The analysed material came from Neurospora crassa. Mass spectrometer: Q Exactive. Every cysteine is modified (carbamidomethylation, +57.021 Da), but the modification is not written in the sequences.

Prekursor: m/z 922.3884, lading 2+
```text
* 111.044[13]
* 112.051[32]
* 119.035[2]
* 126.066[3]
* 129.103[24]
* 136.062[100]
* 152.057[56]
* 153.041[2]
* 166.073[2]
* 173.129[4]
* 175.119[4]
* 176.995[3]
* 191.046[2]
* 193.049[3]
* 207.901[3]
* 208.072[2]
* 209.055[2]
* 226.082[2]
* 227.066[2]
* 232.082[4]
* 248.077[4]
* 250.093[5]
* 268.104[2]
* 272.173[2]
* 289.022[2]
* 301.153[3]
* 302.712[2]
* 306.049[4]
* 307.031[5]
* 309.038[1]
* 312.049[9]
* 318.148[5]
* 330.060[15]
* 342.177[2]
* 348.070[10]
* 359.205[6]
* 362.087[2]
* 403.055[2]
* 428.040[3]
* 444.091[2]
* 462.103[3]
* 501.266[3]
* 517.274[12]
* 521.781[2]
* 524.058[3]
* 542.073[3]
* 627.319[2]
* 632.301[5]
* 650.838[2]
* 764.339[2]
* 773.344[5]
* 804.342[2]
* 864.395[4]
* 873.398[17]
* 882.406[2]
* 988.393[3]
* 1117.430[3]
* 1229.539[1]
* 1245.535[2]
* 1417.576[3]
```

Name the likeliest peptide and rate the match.
#1 SLKGDKEDS[Phospho]GDDGTPSR - 99%

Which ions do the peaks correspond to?
175.119 → y1
359.205 → y3
517.274 → y5
632.301 → y6
804.342 → y8
501.266 → b5
342.177 → y3-NH3
988.393 → y10-H3PO4
1117.430 → y11-H3PO4
1245.535 → y12-H3PO4
1417.576 → y14-H3PO4
773.344 → y15-H3PO4++
1229.539 → b12-H3PO4
173.129 → a2

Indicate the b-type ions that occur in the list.
b5.

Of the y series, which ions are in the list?
y1, y3, y5, y6 and y8.

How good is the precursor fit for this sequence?
That is an error of -0.6 ppm, since the calculated m/z is 922.3889.